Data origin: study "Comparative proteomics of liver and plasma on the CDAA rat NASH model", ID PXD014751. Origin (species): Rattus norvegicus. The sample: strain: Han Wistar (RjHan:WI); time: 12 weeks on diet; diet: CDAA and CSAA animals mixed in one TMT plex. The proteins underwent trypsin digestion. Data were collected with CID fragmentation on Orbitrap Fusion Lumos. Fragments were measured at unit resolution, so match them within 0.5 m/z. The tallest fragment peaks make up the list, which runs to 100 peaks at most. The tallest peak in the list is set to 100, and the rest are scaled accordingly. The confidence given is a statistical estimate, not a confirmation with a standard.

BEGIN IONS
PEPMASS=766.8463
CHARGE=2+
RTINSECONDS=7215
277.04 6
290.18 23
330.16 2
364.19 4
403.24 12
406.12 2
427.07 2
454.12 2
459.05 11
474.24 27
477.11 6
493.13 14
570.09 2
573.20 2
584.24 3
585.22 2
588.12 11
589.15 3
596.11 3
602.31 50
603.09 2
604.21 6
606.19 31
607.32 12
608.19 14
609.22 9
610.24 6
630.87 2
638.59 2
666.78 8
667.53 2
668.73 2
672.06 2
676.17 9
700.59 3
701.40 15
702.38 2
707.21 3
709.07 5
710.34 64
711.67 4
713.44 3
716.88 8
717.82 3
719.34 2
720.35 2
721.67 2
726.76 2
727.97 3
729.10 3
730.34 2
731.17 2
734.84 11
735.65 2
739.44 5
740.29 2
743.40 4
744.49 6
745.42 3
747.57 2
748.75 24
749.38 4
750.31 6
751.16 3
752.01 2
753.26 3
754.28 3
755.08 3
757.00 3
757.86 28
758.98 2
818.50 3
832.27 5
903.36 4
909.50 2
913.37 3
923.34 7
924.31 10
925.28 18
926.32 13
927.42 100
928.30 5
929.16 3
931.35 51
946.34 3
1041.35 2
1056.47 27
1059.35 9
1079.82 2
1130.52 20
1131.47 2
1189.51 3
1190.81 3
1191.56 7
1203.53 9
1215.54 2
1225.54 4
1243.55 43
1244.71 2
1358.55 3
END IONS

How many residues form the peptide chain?
Residues: 13.

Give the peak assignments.
290.18 (y2), 403.24 (y3), 474.24 (y4), 602.31 (y5), 701.40 (y6), 927.42 (y8), 1056.47 (y9), 1203.53 (y10), 666.78 (y11^2), 710.34 (y12^2), 330.16 (b3), 477.11 (b4), 606.19 (b5), 832.27 (b7), 931.35 (b8), 1059.35 (b9), 1130.52 (b10), 1243.55 (b11), 1358.55 (b12), 584.24 (y5-18), 909.50 (y8-18), 459.05 (b4-18), 588.12 (b5-18), 913.37 (b8-18), 1225.54 (b11-18), 903.36 (a8), 1215.54 (a11), 757.86 (p-18^2), 589.15 (b5-18+i), 607.32 (b5+i), 702.38 (y6+i), 928.30 (y8+i), 1131.47 (b10+i), 1244.71 (b11+i)

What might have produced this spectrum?
[+42.0106]-ASEM[+15.9949]EPEVQAIDR (confidence 99%)

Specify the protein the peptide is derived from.
E3 ubiquitin-protein ligase (Ubr2, D5MTH0), residues 2 to 14; number of other genes with the same peptide: 1.